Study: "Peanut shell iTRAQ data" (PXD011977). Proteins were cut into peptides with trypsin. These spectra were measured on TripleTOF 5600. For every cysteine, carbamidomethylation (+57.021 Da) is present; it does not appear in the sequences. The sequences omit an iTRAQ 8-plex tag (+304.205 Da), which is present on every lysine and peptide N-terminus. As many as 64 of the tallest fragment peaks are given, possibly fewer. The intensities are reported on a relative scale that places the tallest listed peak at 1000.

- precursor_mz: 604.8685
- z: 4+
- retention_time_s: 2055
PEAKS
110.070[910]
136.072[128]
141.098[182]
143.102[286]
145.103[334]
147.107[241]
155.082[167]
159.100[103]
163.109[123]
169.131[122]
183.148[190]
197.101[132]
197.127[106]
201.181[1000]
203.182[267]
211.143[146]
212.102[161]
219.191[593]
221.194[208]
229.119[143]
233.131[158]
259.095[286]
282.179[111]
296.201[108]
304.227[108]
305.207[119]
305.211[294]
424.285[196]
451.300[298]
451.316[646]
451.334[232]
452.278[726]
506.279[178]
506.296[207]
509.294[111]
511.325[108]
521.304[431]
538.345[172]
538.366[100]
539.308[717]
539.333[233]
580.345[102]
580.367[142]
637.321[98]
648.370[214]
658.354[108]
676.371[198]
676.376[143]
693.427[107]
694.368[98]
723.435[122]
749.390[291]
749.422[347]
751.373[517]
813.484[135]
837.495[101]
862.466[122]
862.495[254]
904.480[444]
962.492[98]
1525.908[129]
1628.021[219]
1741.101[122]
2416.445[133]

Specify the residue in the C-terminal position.
K = lysine.

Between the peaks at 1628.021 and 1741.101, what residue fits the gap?
Measured gap 113.080 versus residue mass 113.084: a match to leucine or isoleucine (L/I).

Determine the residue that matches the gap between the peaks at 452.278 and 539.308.
For a gap of 87.030, the match is serine (S), with residue mass 87.032.

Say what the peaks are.
451.316 is y1 +K; 580.367 is y2 +E; 1628.021 is y12; 1741.101 is y13 +L; 452.278 is b1 +F; 539.308 is b2 +S; 676.371 is b3 +H; 904.480 is b5 +LD; 509.294 is b6^2 +L; 1525.908 is b11; 862.495 is b13^2 +VV; 521.304 is b2-18; 658.354 is b3-18; 424.285 is a1; 511.325 is a2; 648.370 is a3; 2416.445 is p; 110.070 is imm H; 305.211 is intact tag

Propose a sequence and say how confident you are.
1. FSHLDLVGRPVVVLEK - high

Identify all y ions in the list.
y1, y2, y12 and y13.

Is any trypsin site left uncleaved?
Missed cleavages: none.